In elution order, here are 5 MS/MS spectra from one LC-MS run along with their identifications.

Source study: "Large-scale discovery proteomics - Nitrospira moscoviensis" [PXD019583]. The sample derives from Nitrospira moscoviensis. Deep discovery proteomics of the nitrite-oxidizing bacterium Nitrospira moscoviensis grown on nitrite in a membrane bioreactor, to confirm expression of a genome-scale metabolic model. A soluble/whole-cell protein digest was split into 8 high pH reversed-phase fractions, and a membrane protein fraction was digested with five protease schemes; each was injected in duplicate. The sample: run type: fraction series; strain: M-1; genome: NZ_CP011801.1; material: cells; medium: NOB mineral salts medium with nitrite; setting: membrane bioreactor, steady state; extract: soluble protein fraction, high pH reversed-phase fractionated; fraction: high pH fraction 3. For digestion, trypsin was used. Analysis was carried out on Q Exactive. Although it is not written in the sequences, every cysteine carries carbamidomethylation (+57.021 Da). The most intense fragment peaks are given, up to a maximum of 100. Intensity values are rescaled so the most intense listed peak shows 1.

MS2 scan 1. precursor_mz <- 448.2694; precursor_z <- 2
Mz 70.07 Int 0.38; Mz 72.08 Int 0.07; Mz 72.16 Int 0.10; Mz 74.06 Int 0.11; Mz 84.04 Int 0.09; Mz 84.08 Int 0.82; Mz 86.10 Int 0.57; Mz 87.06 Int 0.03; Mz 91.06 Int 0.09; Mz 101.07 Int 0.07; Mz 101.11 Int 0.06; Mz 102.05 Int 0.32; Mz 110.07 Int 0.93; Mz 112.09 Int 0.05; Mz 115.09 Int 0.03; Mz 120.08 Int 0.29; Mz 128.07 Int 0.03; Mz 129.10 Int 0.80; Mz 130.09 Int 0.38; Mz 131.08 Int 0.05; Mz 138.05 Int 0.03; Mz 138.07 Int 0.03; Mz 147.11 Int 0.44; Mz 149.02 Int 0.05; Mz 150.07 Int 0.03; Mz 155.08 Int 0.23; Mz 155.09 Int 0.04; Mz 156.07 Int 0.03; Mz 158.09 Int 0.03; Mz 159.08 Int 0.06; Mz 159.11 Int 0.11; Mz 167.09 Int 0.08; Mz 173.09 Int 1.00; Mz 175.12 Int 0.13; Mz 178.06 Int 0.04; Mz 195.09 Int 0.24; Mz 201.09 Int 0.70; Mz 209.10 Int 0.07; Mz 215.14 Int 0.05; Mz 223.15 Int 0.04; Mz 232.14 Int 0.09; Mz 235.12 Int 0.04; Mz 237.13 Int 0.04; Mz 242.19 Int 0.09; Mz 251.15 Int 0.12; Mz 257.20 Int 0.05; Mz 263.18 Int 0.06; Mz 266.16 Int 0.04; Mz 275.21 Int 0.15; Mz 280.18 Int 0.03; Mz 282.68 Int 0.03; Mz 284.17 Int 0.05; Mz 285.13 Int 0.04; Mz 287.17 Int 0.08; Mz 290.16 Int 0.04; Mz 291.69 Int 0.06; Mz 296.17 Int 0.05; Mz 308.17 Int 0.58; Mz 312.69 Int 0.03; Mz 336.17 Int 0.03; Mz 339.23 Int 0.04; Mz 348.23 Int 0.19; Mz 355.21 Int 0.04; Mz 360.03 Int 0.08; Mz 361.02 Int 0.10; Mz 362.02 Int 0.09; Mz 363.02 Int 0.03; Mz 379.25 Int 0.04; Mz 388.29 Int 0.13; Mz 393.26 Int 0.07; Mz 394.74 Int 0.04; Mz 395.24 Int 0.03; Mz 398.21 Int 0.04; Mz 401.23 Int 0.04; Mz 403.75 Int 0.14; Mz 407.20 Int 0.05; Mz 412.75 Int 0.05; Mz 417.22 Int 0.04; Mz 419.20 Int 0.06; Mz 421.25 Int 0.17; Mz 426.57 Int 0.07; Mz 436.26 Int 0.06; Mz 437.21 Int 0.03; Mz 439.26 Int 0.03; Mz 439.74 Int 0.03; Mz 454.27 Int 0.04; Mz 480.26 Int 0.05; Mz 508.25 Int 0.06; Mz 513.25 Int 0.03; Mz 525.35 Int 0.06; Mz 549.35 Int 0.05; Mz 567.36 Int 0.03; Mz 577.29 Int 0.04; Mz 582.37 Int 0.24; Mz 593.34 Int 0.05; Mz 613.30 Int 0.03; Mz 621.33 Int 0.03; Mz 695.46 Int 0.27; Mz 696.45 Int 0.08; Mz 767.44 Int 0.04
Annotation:
mz,ion
84.04,immonium E-H2O
84.08,immonium K-NH3
86.10,immonium L/I
101.11,immonium K
102.05,immonium E
110.07,immonium H
129.10,y1-H2O
130.09,y1-NH3
147.11,y1
167.09,internal GH-CO
173.09,a2
195.09,internal GH
201.09,b2
223.15,internal HL-CO
242.19,internal LK
251.15,internal HL
257.20,y2-H2O
263.18,y4^2
275.21,y2
291.69,y5^2
308.17,internal LGH
348.23,y6^2
379.25,internal HLK
388.29,y3
403.75,y7-H2O^2
412.75,y7^2
421.25,internal LGHL
436.26,internal GHLK
437.21,internal ELGH
439.26,precursor-H2O^2
480.26,a5
508.25,b5
525.35,y4
582.37,y5
593.34,a6
621.33,b6
695.46,y6
First choice: AELGHLKK (99%)
Chemical formula: C40H70N12O11 | Bonds covered: 7 of 7 | Precursor neutral mass: 894.524 Da

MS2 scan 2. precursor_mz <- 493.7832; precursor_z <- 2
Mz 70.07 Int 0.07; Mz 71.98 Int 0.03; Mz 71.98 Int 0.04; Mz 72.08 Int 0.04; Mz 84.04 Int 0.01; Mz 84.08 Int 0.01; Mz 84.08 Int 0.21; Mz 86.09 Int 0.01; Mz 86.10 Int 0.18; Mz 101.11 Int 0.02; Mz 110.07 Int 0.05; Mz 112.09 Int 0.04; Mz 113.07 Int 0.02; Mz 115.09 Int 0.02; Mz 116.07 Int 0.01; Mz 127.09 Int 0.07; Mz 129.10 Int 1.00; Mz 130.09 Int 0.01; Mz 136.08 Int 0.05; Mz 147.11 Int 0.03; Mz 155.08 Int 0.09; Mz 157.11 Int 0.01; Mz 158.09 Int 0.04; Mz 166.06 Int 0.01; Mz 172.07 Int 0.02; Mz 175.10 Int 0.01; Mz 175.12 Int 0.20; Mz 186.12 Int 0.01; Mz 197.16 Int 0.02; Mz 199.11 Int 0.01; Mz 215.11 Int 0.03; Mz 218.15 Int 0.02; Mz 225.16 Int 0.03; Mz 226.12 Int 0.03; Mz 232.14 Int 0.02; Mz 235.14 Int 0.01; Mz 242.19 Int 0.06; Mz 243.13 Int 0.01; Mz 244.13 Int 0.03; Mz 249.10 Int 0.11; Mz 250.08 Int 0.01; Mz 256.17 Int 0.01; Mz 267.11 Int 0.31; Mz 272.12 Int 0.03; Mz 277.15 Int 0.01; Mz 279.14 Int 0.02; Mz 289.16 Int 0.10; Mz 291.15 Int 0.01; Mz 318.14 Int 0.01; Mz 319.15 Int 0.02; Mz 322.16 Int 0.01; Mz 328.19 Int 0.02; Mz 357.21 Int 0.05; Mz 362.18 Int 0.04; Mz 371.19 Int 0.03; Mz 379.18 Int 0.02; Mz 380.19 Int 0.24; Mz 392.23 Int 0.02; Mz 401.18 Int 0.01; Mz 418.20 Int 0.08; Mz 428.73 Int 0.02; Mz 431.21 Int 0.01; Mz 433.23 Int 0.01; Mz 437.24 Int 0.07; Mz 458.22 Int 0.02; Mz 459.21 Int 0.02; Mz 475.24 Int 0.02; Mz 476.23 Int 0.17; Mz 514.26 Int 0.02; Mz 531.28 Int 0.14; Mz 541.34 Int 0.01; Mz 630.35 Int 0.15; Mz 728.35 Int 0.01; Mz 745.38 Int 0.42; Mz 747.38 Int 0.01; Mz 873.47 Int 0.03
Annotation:
mz,ion
72.08,immonium V
84.04,immonium E-H2O
84.08,immonium K-NH3
86.10,immonium L/I
101.11,immonium K
112.09,immonium R-NH3
157.11,y1-H2O
158.09,y1-NH3
175.12,y1
215.11,y2-NH3
225.16,b2-NH3
232.14,y2
242.19,b2
289.16,y3
328.19,internal DVL
357.21,b3
401.18,y4-NH3
418.20,y4
428.73,y8-NH3^2
437.24,y8^2
514.26,y5-NH3
531.28,y5
630.35,y6
728.35,y7-NH3
745.38,y7
873.47,y8
First choice: LKDVLEGGR (99%)
Chemical formula: C42H75N13O14 | Bonds covered: 8 of 8 | Precursor neutral mass: 985.552 Da

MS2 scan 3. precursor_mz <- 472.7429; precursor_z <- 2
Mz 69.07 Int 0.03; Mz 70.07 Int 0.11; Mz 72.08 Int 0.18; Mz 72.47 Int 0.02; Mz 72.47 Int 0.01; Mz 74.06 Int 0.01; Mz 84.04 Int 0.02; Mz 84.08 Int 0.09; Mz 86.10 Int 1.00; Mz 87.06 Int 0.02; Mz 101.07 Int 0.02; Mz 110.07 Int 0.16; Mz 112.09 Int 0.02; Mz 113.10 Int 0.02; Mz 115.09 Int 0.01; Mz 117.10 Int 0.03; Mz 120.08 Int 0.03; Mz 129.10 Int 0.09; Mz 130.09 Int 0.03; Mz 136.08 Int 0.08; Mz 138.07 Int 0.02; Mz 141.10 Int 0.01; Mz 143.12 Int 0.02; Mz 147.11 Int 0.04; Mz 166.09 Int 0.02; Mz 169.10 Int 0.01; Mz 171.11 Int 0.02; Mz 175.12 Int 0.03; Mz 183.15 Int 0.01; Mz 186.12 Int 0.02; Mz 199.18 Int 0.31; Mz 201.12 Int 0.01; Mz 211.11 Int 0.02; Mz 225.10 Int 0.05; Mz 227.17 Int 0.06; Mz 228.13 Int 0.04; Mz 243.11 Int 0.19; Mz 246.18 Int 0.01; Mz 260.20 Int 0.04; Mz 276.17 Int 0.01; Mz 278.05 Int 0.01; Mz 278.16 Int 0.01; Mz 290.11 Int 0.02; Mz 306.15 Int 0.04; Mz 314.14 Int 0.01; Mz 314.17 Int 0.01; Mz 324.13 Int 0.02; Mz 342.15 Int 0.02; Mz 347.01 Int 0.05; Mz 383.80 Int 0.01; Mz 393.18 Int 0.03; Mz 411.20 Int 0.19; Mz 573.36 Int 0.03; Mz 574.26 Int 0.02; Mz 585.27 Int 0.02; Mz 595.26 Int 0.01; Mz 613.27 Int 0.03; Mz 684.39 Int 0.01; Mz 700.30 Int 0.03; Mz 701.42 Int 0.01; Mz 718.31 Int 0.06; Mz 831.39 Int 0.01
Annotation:
mz,ion
70.07,immonium P
86.10,immonium L/I
110.07,immonium H
136.08,immonium Y
141.10,internal PA-CO
143.12,internal LG-CO
169.10,internal PA
171.11,internal LG
199.18,a2
225.10,y2-H2O
227.17,b2
243.11,y2
306.15,internal PAH
314.14,y3
393.18,y4-H2O
411.20,y4
574.26,y5
700.30,y7-H2O
718.31,y7
831.39,y8
First choice: ILGSYPAHS (99%)
Chemical formula: C43H65N11O13 | Bonds covered: 6 of 8 | Precursor neutral mass: 943.471 Da

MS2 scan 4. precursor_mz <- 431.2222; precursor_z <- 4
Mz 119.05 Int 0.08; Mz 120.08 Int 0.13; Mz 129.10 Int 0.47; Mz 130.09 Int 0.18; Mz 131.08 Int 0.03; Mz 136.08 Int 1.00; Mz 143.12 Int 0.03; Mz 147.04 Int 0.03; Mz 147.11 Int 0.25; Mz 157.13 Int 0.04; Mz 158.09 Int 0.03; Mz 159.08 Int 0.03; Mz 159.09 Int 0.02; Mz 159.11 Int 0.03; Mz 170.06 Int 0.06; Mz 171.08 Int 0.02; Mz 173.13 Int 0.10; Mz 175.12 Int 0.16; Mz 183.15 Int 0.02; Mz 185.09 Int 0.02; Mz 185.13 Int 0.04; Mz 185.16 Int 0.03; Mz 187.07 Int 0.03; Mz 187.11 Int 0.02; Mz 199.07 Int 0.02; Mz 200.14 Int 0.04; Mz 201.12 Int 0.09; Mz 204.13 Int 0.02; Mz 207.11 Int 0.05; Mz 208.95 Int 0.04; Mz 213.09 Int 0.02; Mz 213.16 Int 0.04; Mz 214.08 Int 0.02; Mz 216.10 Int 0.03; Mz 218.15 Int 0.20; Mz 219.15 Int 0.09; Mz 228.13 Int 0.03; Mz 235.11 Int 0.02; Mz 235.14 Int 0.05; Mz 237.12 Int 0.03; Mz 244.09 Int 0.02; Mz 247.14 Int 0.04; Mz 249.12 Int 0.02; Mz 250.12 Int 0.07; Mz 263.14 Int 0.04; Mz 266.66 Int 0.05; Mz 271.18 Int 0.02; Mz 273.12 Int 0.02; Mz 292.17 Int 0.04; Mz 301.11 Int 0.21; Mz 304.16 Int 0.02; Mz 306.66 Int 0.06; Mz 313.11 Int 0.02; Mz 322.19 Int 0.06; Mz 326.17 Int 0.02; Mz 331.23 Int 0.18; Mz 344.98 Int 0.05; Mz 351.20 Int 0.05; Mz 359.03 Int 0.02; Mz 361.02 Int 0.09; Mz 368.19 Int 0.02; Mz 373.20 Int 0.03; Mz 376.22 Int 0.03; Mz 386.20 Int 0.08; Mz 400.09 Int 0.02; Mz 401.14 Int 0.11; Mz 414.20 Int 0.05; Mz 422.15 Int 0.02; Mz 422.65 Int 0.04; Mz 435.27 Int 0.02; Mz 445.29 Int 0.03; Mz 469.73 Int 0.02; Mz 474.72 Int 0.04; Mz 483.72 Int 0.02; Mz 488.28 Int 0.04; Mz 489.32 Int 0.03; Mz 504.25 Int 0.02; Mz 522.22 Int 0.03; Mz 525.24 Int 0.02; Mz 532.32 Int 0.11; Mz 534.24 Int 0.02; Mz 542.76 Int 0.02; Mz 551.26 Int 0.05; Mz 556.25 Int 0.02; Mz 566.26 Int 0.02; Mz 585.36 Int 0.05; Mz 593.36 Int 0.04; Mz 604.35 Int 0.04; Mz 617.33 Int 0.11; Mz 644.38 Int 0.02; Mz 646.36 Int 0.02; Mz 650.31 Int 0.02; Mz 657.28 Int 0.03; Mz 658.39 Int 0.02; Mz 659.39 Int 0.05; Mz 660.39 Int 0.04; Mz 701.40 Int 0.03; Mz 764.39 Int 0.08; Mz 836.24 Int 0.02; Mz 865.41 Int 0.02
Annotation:
mz,ion
129.10,y1-H2O
130.09,y1-NH3
136.08,immonium Y
147.11,y1
200.14,y2-H2O
201.12,y2-NH3
218.15,y2
292.17,b2
331.23,y3
376.22,internal YVL
474.72,b8-H2O^2
522.22,b4
556.25,b9-H2O^2
593.36,y5
650.31,b5
865.41,b7
First choice: YKDDKTNTYYVLAK (99%)
Chemical formula: C79H120N18O25 | Bonds covered: 8 of 13 | Precursor neutral mass: 1720.860 Da

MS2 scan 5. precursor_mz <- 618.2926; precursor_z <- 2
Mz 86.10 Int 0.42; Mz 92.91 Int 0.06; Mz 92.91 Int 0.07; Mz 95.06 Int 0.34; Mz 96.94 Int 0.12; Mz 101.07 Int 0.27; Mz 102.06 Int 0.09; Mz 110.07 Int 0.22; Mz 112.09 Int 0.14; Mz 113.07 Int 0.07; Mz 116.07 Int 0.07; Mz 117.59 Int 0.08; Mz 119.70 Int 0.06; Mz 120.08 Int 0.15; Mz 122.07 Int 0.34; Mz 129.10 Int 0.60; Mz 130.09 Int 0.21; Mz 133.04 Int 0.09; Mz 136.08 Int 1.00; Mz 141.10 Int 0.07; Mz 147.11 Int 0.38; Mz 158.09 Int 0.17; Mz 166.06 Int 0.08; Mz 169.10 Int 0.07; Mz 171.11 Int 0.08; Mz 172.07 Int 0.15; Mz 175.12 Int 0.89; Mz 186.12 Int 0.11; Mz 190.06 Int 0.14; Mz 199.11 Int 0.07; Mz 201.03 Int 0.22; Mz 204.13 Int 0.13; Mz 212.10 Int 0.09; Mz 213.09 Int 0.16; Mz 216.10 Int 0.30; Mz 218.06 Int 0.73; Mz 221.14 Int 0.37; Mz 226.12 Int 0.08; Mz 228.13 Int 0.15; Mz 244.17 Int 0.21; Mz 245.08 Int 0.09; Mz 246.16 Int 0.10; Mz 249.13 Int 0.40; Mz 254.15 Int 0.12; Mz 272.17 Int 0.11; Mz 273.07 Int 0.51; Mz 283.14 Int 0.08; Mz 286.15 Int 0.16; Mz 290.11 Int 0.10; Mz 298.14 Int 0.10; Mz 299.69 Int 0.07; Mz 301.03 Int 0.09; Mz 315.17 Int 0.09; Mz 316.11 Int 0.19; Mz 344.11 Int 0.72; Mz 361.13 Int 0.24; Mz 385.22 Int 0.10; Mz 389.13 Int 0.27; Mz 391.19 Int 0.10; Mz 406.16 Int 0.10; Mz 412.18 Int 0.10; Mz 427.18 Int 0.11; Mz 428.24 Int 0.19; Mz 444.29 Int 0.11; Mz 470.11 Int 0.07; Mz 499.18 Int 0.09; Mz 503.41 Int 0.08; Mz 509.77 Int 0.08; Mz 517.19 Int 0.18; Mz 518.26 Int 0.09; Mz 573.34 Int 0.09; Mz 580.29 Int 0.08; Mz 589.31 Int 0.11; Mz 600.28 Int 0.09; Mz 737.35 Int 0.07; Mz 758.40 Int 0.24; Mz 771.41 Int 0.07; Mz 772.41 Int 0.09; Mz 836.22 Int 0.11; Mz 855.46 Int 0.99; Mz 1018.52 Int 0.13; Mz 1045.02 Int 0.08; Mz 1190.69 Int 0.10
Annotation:
mz,ion
101.07,immonium Q
102.06,immonium E
112.09,immonium R-NH3
133.04,immonium C(cam)
136.08,immonium Y
158.09,y1-NH3
175.12,y1
190.06,a2
218.06,b2
246.16,y2
283.14,internal PGQ
412.18,internal PGQE
428.24,y8^2
444.29,y4
509.77,y9^2
517.19,b5-H2O
573.34,y5
758.40,y7
855.46,y8
1018.52,y9
First choice: GCYPGQEVVAR (99%)
Chemical formula: C52H82N16O17S | Bonds covered: 7 of 10 | Precursor neutral mass: 1234.571 Da